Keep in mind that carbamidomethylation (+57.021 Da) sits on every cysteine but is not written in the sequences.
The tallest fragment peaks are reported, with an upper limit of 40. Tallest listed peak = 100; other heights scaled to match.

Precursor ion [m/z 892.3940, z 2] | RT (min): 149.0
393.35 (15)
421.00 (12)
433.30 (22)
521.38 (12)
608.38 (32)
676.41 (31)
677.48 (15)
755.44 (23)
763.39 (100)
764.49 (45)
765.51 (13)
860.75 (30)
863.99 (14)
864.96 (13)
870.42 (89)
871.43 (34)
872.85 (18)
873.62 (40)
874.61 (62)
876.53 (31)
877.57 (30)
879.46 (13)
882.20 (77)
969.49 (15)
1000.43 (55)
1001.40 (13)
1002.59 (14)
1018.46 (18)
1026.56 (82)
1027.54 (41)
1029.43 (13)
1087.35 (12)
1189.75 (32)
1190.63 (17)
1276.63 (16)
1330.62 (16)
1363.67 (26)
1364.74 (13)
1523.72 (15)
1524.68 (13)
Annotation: y3 (393.35), y4 (521.38), y5 (608.38), y6 (755.44), y7 (870.42), y8 (969.49), y9 (1026.56), y10 (1189.75), y11 (1276.63), y12 (1363.67), y13 (1523.72), b9 (1029.43), y7 M+1 (871.43), y9 M+1 (1027.54), y10 M+1 (1190.63), y12 M+1 (1364.74), y13 M+1 (1524.68)
Best candidate: M(ox)LCSSYGVDFSQFAR - high, 99%
Modifications: oxidation on M1; Monoisotopic mass: 1782.7705 Da; Bonds covered: 11 of 14; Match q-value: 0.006; From protein: VWFD domain-containing protein (A0A516EZ43); Termini: one end was not made by the enzyme; Residues whose order the peaks leave open: M1-L2, F13-R15

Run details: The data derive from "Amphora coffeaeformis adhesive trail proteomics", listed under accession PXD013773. The sample analysed here came from Amphora coffeiformis. The study identifies the proteins of the adhesive trails secreted by the gliding fouling diatom Amphora coffeaeformis. Adhesive material was analysed crude or as a gel-filtration-purified high-molecular-weight (HMW) component, either native or deglycosylated with anhydrous HF, by GeLC-MS/MS, with each gel lane cut into slices. Experimental condition: material: adhesive trail material. Proteins were cut into peptides with trypsin. Fragment tolerance: 0.5 m/z.